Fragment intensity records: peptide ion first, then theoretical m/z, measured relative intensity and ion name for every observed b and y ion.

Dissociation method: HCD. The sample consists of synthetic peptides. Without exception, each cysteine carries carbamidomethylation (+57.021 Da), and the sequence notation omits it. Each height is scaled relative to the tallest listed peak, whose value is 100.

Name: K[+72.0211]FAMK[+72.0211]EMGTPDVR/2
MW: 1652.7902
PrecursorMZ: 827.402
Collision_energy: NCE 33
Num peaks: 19
175.119 27 y1
274.187 100 y2
348.192 35 b2
388.192 1 y7++
389.214 2 y3
419.229 96 b3
486.267 27 y4
550.269 10 b4
587.315 7 y5
644.336 34 y6
750.385 3 b5
775.377 43 y7
879.428 6 b6
904.419 67 y8
1010.469 2 b7
1104.535 62 y9
1235.576 52 y10
1306.613 90 y11
1453.681 15 y12

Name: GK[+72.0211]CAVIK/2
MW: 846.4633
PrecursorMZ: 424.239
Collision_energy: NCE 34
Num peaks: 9
147.113 100 y1
258.145 61 b2
260.197 66 y2
359.265 21 y3
418.175 5 b3
430.302 21 y4
489.213 8 b4
588.281 16 b5
701.365 2 b6

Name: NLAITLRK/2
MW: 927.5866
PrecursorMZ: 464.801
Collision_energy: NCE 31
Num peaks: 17
147.113 39 y1
228.134 59 b2
259.176 1 y4++
299.171 25 b3
303.214 2 y2
315.719 1 y5++
351.237 18 y6++
391.748 1 b7++
407.779 7 y7++
412.255 2 b4
416.298 4 y3
517.346 30 y4
626.387 1 b6
630.430 44 y5
701.467 100 y6
782.488 1 b7
814.551 3 y7

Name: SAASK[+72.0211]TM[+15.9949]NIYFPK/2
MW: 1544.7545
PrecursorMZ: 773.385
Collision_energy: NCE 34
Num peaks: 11
147.113 46 y1
159.076 42 b2
230.114 23 b3
244.166 100 y2
391.234 32 y3
554.297 16 y4
700.332 9 b12++
765.345 8 b7
928.460 14 y7
1029.507 15 y8
1316.656 21 y10

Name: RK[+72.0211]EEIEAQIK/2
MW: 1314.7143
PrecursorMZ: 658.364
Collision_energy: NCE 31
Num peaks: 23
147.113 93 y1
260.197 67 y2
357.224 3 b2
364.701 7 b5++
388.255 8 y3
429.222 21 b6++
459.293 20 y4
464.740 24 b7++
486.267 12 b3
528.770 7 b8++
580.314 2 y9++
585.312 2 b9++
588.335 3 y5
615.310 42 b4
701.419 5 y6
728.394 26 b5
830.462 5 y7
857.436 67 b6
928.473 49 b7
959.504 2 y8
1056.532 100 b8
1159.620 2 y9
1169.616 24 b9

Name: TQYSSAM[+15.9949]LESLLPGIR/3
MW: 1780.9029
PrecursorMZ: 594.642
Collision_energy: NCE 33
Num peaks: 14
175.119 22 y1
221.642 11 y4++
230.114 24 b2
288.203 6 y2
345.224 6 y3
442.277 100 y4
555.361 39 y5
638.278 12 b6
668.445 17 y6
755.477 65 y7
785.313 13 b7
884.520 20 y8
898.398 2 b8
997.604 17 y9